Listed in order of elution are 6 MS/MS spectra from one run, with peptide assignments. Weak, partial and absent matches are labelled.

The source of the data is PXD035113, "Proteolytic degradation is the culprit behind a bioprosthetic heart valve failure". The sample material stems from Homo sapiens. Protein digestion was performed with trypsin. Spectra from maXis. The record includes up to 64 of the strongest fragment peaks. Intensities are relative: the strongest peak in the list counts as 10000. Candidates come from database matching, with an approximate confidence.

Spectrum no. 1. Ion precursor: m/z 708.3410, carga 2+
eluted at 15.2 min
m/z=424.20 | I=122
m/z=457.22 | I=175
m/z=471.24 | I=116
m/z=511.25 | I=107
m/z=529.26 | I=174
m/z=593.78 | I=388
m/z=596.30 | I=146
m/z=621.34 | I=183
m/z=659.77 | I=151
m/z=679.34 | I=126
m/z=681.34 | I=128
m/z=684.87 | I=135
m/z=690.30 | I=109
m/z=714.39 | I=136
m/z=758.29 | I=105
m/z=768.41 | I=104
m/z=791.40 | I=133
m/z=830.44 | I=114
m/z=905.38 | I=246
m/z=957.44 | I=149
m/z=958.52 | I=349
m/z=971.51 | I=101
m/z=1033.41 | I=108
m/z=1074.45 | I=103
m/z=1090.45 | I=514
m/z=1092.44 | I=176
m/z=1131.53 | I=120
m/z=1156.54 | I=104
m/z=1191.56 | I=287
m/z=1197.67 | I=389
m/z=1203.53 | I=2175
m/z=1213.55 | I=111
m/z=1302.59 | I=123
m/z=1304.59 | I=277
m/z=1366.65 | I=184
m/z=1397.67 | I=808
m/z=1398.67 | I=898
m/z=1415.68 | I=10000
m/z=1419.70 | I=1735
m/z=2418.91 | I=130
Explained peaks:
- y(5), 511.25
- y(8) +EQD[Cation:Na], 905.38
- y(9) +Q, 1033.41
- y(10) +G, 1090.45
- y(11) +L, 1203.53
- y(12) +V, 1302.59
- b(7), 768.41
- y(7)-H2O, 758.29
- p, 1415.68
Best hit: IVLGQEQDSYGGK + a sodium ion in place of a proton (+21.982 Da) (site open), probability 0.90
Observed mass: 1414.667 Da

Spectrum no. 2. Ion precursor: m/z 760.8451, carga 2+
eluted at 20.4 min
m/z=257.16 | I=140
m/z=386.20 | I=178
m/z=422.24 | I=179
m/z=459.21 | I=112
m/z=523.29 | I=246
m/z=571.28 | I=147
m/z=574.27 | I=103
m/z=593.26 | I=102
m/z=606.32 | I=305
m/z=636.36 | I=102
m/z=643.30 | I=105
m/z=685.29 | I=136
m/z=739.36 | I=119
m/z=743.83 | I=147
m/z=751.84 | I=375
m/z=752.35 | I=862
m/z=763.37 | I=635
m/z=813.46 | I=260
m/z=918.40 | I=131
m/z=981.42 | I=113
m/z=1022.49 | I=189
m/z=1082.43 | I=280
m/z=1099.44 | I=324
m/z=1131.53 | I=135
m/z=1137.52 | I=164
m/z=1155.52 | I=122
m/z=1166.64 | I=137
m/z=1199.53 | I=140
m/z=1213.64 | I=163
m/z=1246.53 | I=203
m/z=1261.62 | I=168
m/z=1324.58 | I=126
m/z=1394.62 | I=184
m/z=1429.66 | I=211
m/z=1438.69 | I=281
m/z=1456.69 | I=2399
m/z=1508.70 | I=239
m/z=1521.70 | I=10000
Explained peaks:
- y(3) +FQK, 422.24
- y(4) +T, 523.29
- y(6) +SE, 739.36
- b(8), 1099.44
- b(9) +F, 1246.53
- b(8)-NH3, 1082.43
- p-H2O^2+, 751.84
Best hit: M[Dioxidation]REWFSETFQK, probability 0.20; MREW[Dioxidation]FSETFQK, probability 0.15; another sequence or form, probability 0.65
Observed mass: 1519.676 Da

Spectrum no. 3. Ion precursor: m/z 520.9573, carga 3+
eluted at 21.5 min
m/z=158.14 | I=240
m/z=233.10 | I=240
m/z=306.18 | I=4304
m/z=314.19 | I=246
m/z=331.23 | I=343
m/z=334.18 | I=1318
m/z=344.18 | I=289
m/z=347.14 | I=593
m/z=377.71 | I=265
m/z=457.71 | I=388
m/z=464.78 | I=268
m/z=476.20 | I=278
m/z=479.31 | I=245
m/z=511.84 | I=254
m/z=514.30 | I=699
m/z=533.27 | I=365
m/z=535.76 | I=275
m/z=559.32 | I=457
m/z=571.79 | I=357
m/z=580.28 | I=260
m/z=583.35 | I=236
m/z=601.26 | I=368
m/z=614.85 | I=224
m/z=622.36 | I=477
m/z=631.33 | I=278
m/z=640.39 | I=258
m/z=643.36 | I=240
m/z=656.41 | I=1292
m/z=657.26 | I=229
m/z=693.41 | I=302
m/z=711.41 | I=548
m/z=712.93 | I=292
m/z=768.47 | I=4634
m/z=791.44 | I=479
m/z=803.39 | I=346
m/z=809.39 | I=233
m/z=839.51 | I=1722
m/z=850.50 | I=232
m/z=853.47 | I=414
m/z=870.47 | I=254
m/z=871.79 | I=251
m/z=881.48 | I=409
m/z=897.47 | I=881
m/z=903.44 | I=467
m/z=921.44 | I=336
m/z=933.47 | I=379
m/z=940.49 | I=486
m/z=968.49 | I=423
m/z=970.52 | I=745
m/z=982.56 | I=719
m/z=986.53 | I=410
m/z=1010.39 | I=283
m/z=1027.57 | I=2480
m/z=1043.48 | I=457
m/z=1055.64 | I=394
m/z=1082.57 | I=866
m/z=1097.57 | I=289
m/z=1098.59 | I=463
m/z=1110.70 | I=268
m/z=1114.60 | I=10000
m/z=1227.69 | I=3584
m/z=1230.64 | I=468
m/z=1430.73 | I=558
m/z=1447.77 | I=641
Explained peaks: -
Best hit: unassigned
Observed mass: 1559.850 Da

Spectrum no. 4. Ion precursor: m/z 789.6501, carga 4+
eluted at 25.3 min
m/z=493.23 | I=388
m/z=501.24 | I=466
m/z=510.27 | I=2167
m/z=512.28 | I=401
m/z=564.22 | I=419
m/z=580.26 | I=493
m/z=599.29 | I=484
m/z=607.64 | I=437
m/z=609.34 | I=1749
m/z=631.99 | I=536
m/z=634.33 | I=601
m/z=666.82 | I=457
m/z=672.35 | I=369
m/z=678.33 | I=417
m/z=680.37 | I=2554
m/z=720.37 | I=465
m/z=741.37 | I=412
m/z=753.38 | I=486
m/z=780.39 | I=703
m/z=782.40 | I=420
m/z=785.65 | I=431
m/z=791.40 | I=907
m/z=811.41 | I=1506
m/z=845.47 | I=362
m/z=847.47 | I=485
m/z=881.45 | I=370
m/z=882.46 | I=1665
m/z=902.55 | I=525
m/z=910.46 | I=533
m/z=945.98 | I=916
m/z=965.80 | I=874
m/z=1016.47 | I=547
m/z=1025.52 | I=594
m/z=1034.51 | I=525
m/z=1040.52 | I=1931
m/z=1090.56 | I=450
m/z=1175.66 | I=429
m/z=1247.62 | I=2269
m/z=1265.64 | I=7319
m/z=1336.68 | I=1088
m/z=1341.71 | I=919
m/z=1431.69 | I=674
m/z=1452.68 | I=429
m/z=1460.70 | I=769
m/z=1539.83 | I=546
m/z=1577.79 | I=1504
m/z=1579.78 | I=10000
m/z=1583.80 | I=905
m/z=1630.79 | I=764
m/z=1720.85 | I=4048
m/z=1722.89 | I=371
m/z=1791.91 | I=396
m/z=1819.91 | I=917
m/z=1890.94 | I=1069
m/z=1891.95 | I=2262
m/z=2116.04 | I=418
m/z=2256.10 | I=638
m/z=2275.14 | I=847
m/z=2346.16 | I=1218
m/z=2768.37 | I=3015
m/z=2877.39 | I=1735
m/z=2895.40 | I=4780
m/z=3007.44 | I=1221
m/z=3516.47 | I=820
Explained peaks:
- y(4), 510.27
- y(5) +V, 609.34
- y(6) +A, 680.37
- y(7) +M, 811.41
- y(8) +A, 882.46
- y(10) +GT, 1040.52
- y(12) +PQ, 1265.64
- y(13) +A, 1336.68
- y(21)^3+, 720.37
- y(27), 2895.40
- y(27)^3+, 965.80
- b(10)^2+, 599.29
- b(14), 1583.80
- b(15) +H, 1720.85
- b(16) +V, 1819.91
- b(16)^2+, 910.46
- b(17) +A, 1890.94
- b(17)^2+, 945.98
- b(19) +PQ, 2116.04
- b(22)^3+ +GTA, 782.40
- y(12)-H2O, 1247.62
- y(27)-H2O, 2877.39
- b(13)-H2O, 1452.68
- b(21)-H2O, 2256.10
- a(16), 1791.91
- b(17) isotope, 1891.95
Best hit: FLQEQ[Deamidated]GHRAEATTLHVAPQGTAMAVSTFR, probability 0.45; FLQ[Deamidated]EQGHRAEATTLHVAPQGTAMAVSTFR, probability 0.35; another sequence or form, probability 0.20
Observed mass: 3154.571 Da

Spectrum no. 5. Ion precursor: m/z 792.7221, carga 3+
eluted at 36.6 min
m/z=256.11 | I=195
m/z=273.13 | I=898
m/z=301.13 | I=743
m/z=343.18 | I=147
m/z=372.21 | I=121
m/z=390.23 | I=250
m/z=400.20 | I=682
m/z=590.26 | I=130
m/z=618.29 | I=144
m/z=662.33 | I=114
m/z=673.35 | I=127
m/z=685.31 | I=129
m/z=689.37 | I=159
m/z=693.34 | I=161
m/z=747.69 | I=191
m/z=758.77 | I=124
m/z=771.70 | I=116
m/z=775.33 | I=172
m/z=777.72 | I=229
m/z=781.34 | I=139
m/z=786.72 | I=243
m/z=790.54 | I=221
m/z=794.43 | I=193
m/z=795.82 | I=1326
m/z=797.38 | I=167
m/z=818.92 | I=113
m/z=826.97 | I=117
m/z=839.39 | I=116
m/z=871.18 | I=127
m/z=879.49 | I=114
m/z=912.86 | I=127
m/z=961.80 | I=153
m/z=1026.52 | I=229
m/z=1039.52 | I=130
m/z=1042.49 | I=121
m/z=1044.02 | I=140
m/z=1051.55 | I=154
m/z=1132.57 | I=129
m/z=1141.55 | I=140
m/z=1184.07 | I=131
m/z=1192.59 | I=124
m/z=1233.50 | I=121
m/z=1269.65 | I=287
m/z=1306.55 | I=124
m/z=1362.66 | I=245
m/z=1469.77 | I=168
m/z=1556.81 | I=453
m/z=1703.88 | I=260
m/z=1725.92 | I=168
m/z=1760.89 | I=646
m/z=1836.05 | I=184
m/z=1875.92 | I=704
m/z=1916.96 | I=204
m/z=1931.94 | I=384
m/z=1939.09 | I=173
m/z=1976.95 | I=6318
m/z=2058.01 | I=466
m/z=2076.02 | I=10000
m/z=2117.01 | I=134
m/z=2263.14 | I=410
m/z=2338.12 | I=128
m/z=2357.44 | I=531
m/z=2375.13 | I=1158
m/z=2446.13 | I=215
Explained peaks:
- y(3) +KDK, 390.23
- y(8), 1026.52
- y(9) +D, 1141.55
- y(10) +K, 1269.65
- y(12) +SL, 1469.77
- y(13) +S, 1556.81
- y(14) +F, 1703.88
- y(15) +G, 1760.89
- y(16) +D, 1875.92
- y(17) +T, 1976.95
- y(18) +V, 2076.02
- b(2) +[Carbamidomethyl]-GW, 301.13
- b(3) +V, 400.20
- y(18)-H2O, 2058.01
- a(2), 273.13
- a(3), 372.21
- p-H2O^3+, 786.72
Best hit: [Carbamidomethyl]-GWVTDGFSSLKDYWSTVKDK, probability 0.70; another sequence or form, probability 0.30
Observed mass: 2375.144 Da

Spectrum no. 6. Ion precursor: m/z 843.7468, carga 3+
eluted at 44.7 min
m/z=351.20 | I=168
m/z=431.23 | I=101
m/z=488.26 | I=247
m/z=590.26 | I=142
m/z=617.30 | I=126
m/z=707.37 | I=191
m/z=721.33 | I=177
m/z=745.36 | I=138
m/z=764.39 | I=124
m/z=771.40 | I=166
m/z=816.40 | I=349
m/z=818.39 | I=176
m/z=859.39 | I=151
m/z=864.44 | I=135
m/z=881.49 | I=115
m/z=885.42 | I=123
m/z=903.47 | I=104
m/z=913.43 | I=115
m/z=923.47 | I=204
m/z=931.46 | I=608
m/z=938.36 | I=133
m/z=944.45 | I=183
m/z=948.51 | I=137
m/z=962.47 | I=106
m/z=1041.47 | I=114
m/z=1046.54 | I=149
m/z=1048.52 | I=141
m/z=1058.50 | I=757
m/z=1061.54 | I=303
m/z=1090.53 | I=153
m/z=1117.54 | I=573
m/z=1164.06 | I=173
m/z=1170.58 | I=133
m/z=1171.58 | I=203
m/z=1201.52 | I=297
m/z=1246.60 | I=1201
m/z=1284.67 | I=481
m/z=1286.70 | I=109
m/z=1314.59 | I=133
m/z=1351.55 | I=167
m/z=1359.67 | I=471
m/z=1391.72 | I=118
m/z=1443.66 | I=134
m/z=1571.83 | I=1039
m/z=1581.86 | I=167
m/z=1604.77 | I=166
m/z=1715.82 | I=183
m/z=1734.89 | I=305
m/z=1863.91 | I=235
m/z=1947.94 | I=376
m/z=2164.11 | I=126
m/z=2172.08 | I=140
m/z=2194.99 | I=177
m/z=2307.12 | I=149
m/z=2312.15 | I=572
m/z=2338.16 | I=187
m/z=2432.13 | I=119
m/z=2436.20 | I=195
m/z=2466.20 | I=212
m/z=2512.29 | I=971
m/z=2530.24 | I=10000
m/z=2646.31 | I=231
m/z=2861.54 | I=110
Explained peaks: -
Best hit: no peptide assigned
Observed mass: 2528.219 Da